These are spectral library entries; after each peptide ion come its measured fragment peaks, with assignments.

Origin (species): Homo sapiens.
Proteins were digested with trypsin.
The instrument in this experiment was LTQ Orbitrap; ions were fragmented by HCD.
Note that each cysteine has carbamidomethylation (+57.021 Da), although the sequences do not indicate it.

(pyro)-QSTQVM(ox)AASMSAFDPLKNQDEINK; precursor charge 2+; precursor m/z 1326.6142
204.085 90
226.498 49
235.984 47
261.156 204 y2
284.191 52
374.241 117 y3
410.165 57 b4-H2O
428.178 295 b4
499.247 128 a5
503.283 158 y4
527.246 500 b5
548.913 53
674.281 455 b6
682.341 71
745.319 365 b7
746.335 105
752.356 85 b8-CH4SO
816.356 345 b8
817.094 64
860.406 192 y7
885.375 153 b9-H2O
903.383 110 b9
988.503 115 y8
989.960 90
1081.530 87
1113.533 86
1181.612 99 y10-NH3
1198.640 999 y10
1286.586 104
1294.616 734 precursor-CH4SO^2+
1313.661 81 y11
1314.681 88
1318.103 219 precursor-NH3^2+
1460.727 76 y12
1531.780 71 y13
1532.770 86
1618.792 110 y14
1750.839 77
1836.870 116 y16
1908.913 73
Estimated confidence: 0.99